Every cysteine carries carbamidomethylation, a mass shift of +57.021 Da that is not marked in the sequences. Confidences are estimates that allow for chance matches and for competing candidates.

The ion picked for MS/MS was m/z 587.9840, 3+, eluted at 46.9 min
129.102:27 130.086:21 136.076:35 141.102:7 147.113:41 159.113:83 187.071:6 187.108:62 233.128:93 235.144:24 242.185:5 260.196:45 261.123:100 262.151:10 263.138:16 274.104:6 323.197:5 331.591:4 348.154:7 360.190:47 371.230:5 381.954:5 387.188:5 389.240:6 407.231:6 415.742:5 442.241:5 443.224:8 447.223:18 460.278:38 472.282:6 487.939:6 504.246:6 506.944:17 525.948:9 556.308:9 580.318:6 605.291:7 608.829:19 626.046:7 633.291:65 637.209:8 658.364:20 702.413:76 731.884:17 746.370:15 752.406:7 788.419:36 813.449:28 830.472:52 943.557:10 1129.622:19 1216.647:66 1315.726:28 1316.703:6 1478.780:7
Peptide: VSPYVSGEIQK[GG]AEIK (confident, 99%)
Mods: a diglycine remnant of ubiquitin on K11
Formula: C78H128N20O26
Monoisotopic mass: 1760.9309 Da
Precursor mass error: -0.4 ppm
From protein: Interferon-induced 35 kDa protein homolog (Ifi35, Q9D8C4)
Taxon: Mus musculus
Measured neutral mass: 1760.930 Da
Peak identities: 147.113: y1; 260.196: y2; 389.240: y3; 460.278: y4; 702.413: y5; 830.472: y6; 415.742: y6++; 943.557: y7; 472.282: y7++; 1129.622: y9; 1216.647: y10; 608.829: y10++; 1315.726: y11; 658.364: y11++; 1478.780: y12; 788.419: y13++; 525.948: y13+++; 187.108: b2; 447.223: b4; 129.102: y1-H2O; 130.086: y1-NH3; 242.185: y2-H2O; 371.230: y3-H2O; 813.449: y6-NH3; 407.231: y6-NH3++; 556.308: y9-H2O++; 159.113: a2; 187.071: int. GE; 233.128: int. PY-CO; 235.144: int. YV-CO; 261.123: int. PY; 263.138: int. YV; 274.104: int. SGE; 348.154: int. SPY; 360.190: int. PYV; 387.188: int. SGEI; 442.241: int. QK[GG]A; 443.224: int. K[GG]AE; 504.246: int. PYVSG; 633.291: int. PYVSGE; 136.076: Y immonium

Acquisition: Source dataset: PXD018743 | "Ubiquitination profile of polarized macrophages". Source species: Mus musculus. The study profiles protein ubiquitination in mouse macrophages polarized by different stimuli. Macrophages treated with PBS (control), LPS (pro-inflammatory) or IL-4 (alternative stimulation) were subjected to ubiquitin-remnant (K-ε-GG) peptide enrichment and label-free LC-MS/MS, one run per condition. Urea lysis, DTT reduction, iodoacetamide alkylation, trypsin digestion, C18 desalting, K-ε-GG antibody enrichment (PTMScan); nanoLC on 30 cm C18 column, Q Exactive Plus data-dependent top 10, positive mode. Conditions of this sample: material: macrophages; treatment: lipopolysaccharide; extract: K-ε-GG ubiquitin remnant peptide enrichment. Digestion enzyme: trypsin. The experiment used HCD for fragmentation.